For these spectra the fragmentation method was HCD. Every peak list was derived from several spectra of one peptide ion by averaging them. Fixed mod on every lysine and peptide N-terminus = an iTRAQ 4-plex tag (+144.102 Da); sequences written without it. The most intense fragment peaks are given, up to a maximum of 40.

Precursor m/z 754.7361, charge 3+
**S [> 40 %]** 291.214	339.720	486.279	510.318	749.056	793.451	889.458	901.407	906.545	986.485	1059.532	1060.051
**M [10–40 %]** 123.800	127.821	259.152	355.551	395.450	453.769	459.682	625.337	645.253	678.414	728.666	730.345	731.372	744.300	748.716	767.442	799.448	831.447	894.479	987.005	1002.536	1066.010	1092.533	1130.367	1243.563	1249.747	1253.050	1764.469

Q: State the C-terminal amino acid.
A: Lysine, K.

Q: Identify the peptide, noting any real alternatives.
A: NNIDEGNINDILDKDK (prob. 99%)

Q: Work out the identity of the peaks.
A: 291.214: y(1); 339.720: y(3)++; 793.451: y(4); 906.545: y(5); 453.769: y(5)++; 510.318: y(6)++; 831.447: y(12)++; 1002.536: y(15)++; 259.152: b(1); 486.279: b(3); 730.345: b(5); 901.407: b(7); 1243.563: b(10); 986.485: b(15)++; 748.716: parent-H2O+++; 749.056: parent-NH3+++